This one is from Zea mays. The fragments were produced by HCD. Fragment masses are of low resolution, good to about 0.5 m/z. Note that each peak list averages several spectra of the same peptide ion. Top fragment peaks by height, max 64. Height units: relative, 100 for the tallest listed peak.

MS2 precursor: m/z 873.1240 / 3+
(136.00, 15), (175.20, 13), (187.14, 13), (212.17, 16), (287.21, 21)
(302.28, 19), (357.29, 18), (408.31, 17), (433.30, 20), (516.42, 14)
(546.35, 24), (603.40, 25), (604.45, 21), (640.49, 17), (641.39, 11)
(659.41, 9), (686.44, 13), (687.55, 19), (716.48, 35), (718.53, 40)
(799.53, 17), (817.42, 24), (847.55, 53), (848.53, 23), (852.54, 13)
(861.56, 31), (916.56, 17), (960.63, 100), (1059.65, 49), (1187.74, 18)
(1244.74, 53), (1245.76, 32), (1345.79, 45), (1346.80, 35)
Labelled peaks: [(604.45, "y5"), (718.53, "y6"), (847.55, "y7"), (960.63, "y8"), (1059.65, "y9"), (1187.74, "y10"), (1244.74, "y11"), (1345.79, "y12"), (603.40, "b6"), (302.28, "b6++"), (817.42, "b8"), (916.56, "b9"), (516.42, "b10++"), (687.55, "b13++"), (357.29, "y3-NH3"), (799.53, "b8-H2O"), (848.53, "y7 isotope"), (1245.76, "y11 isotope"), (1346.80, "y12 isotope")]
Top candidate: LGPGMM[+15.9949]ITVDLQTGQVLENTEVKK
Confidence: uncertain, 60%
Close rivals: LGPGM[+15.9949]MITVDLQTGQVLENTEVKK (uncertain, 40%)
Same sequence; the site is what is uncertain.
Protein match: Ferredoxin-dependent glutamate synthase, chloroplastic (GLSF, P23225)
Residues: 486-509
Organism: Zea mays